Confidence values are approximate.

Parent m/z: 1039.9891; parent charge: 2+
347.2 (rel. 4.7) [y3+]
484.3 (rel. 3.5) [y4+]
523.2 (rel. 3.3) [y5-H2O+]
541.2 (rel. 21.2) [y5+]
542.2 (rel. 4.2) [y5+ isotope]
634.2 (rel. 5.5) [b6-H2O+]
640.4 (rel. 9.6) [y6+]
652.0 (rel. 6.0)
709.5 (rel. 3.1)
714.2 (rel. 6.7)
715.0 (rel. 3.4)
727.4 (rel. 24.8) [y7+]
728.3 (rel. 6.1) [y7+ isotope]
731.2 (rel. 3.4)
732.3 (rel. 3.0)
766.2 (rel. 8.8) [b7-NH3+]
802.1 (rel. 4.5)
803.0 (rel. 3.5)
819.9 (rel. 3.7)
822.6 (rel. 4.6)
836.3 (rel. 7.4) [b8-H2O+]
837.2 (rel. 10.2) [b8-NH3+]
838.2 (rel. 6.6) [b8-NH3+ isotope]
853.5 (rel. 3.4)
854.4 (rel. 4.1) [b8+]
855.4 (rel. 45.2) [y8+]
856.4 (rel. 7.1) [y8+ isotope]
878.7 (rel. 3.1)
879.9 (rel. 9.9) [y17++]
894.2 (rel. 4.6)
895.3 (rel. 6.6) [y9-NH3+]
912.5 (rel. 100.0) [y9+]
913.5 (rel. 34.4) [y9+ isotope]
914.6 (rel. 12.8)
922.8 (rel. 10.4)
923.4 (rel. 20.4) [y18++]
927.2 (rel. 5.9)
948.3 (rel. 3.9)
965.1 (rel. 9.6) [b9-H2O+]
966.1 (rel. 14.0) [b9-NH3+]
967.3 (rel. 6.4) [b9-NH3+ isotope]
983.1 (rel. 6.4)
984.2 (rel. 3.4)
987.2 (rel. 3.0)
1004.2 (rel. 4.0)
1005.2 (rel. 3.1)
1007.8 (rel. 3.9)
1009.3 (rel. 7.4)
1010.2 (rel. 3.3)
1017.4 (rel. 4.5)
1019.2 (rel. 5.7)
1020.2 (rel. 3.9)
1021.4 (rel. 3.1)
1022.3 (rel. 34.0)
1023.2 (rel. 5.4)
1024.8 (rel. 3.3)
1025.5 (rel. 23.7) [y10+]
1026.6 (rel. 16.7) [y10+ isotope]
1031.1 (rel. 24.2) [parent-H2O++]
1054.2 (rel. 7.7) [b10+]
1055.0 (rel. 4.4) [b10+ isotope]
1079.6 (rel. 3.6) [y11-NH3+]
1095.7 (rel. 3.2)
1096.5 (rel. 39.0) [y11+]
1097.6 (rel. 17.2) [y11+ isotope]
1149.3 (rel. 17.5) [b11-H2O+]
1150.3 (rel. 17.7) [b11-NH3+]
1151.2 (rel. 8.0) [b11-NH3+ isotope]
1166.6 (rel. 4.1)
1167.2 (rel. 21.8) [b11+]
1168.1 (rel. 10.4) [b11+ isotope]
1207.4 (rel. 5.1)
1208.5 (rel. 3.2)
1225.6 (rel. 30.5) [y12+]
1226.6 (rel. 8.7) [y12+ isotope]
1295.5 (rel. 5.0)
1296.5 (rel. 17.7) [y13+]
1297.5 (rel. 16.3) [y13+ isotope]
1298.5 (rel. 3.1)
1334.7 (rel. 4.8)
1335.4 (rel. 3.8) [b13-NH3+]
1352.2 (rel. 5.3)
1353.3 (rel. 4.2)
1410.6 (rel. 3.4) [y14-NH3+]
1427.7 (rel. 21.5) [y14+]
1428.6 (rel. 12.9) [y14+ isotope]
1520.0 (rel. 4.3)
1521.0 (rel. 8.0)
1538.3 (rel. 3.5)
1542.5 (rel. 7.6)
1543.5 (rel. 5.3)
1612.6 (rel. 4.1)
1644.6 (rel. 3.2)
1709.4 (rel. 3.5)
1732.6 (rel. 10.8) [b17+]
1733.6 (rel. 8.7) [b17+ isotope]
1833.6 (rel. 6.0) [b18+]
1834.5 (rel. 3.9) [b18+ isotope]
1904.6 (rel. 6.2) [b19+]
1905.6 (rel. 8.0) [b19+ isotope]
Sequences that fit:
- AYSNTDMAEAIGQSVGHTAR (near certain, 99%)
Calculated monoisotopic mass: 2077.9487 Da; Precursor mass error: +7.2 ppm; Matched intensity: 74%; Bond coverage: 16 of 19; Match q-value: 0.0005; Protein match: Pyruvate kinase (C8U37_10753, A0A2T5ILI6); Organism: Trichococcus patagoniensis; Observed mass: 2077.964 Da

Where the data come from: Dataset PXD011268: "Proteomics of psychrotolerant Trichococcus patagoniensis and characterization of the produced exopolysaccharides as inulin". The biological material was derived from Trichococcus patagoniensis. Cells lysed by French press; 40 µg protein run briefly on SDS gel, Coomassie stained, reduced and carbamidomethylated, cut into 4 slices, in-gel trypsin digestion; nanoLC–LTQ-Orbitrap XL MS/MS. Sample conditions: strain: DSM 18806T; material: cells; treatment: growth at 30 °C; extract: French press lysate, in-gel tryptic digest; fraction: gel slice a. The digestion used trypsin. Which fragmentation method? CID. Fragment masses are of low resolution, good to about 0.5 m/z.